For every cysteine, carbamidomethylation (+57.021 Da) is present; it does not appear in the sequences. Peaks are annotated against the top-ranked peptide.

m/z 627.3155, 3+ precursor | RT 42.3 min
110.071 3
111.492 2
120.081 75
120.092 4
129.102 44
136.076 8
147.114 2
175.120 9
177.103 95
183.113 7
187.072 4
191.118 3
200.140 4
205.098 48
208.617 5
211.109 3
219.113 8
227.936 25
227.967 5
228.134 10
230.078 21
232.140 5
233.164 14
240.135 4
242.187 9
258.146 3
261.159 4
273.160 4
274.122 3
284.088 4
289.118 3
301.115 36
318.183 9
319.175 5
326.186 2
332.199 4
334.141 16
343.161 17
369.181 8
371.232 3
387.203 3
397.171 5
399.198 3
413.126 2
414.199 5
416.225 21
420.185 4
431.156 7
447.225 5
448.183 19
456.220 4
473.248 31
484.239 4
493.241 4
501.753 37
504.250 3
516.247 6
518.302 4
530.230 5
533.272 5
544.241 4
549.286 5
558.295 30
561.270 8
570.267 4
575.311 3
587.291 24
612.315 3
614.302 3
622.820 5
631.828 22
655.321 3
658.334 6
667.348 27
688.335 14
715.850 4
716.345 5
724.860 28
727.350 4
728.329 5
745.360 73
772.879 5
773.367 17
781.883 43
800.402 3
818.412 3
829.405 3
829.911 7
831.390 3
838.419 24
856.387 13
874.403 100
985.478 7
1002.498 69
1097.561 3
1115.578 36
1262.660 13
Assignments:
- 175.120: y1 +R
- 232.140: y2 +G
- 319.175: y3 +S
- 416.225: y4 +P
- 208.617: y4 2+
- 473.248: y5 +G
- 587.291: y6 +N
- 688.335: y7 +T
- 745.360: y8 +G
- 874.403: y9 +E
- 1002.498: y10 +K
- 501.753: y10 2+
- 1115.578: y11 +L
- 558.295: y11 2+
- 1262.660: y12 +F
- 631.828: y12 2+
- 667.348: y13 2+ +A
- 724.860: y14 2+ +D
- 781.883: y15 2+ +N
- 838.419: y16 2+ +L
- 205.098: b2 +GF
- 318.183: b3 +L
- 399.198: y4-NH3
- 456.220: y5-NH3
- 570.267: y6-NH3
- 727.350: y8-H2O
- 728.329: y8-NH3
- 856.387: y9-H2O
- 985.478: y10-NH3
- 493.241: y10-NH3 2+
- 1097.561: y11-H2O
- 549.286: y11-H2O 2+
- 622.820: y12-H2O 2+
- 658.334: y13-H2O 2+
- 715.850: y14-H2O 2+
- 716.345: y14-NH3 2+
- 773.367: y15-NH3 2+
- 829.911: y16-NH3 2+
- 530.230: b5-NH3
- 772.879: b15-NH3 2+
- 177.103: a2
- 187.072: internal DA
- 191.118: internal AF-CO
- 200.140: internal LN-CO
- 219.113: internal AF
- 228.134: internal LN
- 230.078: internal ND
- 233.164: internal FL-CO
- 240.135: internal KE-H2O
- 242.187: internal LK
- 258.146: internal KE
- 261.159: internal FL
- 301.115: internal NDA
- 332.199: internal AFL
- 334.141: internal DAF
- 343.161: internal LND
- 371.232: internal LKE
- 414.199: internal LNDA
- 447.225: internal DAFL
- 448.183: internal NDAF
- 518.302: internal FLKE
- 120.081: imm(F)
Possible peptides:
  GFLNDAFLKEGTNGPSGR | 99%
Calculated monoisotopic mass: 1878.9224 Da | Matched intensity: 85% | Bond coverage: 16 of 17 | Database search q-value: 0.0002 | Measured neutral mass: 1878.925 Da | Order not fixed by the main ion series: G1-F2

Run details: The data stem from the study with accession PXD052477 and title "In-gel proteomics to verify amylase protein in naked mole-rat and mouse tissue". Organisms in this study: Mus musculus and Heterocephalus glaber. Sample conditions: extract: in-gel tryptic digest. Proteolysis: trypsin. Mass spectrometer: Orbitrap Exploris 480. Fragmentation method: HCD.